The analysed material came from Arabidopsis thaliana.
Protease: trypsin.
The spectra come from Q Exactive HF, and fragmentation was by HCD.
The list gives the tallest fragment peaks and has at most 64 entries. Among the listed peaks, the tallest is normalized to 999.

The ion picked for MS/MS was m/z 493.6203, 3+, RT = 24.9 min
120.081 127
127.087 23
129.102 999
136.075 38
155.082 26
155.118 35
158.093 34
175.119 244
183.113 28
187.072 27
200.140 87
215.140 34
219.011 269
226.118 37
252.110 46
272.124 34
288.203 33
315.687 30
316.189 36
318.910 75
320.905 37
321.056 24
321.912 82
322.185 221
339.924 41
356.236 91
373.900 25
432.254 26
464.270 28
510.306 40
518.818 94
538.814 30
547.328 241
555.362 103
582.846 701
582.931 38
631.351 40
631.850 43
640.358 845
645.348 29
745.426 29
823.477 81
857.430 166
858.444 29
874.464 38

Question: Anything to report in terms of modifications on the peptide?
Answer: No, none.

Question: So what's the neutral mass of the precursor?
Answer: 1477.839 Da, obtained as 3 × (m/z − 1.00728).

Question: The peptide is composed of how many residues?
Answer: 14 amino acid residues.

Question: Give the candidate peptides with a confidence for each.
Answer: AKDAGPVERPILGR
Confidence: 98%

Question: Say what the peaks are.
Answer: 127.087 internal GP-CO, 155.082 internal GP, 158.093 y1-NH3, 175.119 y1, 183.113 b2-NH3, 187.072 internal DA, 200.140 b2, 226.118 internal AGP, 356.236 y6 2+, 510.306 y9-NH3 2+, 518.818 y9 2+, 538.814 y10-NH3 2+, 547.328 y10 2+, 555.362 y5, 582.846 y11 2+, 631.351 y12-H2O 2+, 631.850 y12-NH3 2+, 640.358 y12 2+, 823.477 y7-NH3

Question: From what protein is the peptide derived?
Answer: Obg-like ATPase 1 (YchF1, Q9SA73), residues 7 to 20.

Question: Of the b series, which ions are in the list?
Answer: b2.

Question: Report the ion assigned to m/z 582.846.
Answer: m/z 582.846 corresponds to y11 2+, i.e. the last 11 residues (AGPVERPILGR), charge 2+.